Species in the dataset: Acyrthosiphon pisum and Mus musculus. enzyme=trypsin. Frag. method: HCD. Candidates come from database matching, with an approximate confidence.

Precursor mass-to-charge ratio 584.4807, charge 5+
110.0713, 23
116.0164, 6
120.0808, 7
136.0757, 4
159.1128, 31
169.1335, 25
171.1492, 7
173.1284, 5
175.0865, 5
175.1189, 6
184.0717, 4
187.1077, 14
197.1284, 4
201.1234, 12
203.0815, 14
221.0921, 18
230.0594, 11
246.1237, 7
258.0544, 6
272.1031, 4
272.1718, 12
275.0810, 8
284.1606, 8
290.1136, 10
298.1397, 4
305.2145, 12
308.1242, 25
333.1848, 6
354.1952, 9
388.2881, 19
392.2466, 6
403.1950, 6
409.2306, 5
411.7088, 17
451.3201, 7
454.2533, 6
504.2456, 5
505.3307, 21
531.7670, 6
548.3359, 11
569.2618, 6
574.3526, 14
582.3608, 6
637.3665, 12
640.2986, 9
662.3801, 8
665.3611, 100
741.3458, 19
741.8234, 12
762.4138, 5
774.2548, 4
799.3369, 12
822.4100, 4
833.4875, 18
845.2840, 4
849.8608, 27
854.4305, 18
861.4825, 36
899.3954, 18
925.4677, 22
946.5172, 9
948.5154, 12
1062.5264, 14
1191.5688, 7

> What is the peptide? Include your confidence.
C(cam)NK(tmtpro)DLSVVTDC(cam)MEHALTAC(cam)HPR - 99%

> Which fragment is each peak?
- 110.0713: imm(H)
- 175.1189: y1
- 258.0544: b2-NH3
- 272.1718: y2
- 275.0810: b2
- 305.2145: cleaved tag
- 354.1952: b3++
- 403.1950: b4-NH3++
- 409.2306: y3
- 411.7088: b4++
- 531.7670: y9++
- 569.2618: y4
- 640.2986: y5
- 662.3801: internal NK(tmtpro)D
- 741.3458: y6
- 741.8234: y12++
- 799.3369: y13++
- 822.4100: b4
- 849.8608: y14++
- 854.4305: y7
- 899.3954: y15++
- 925.4677: y8
- 1062.5264: y9
- 1191.5688: y10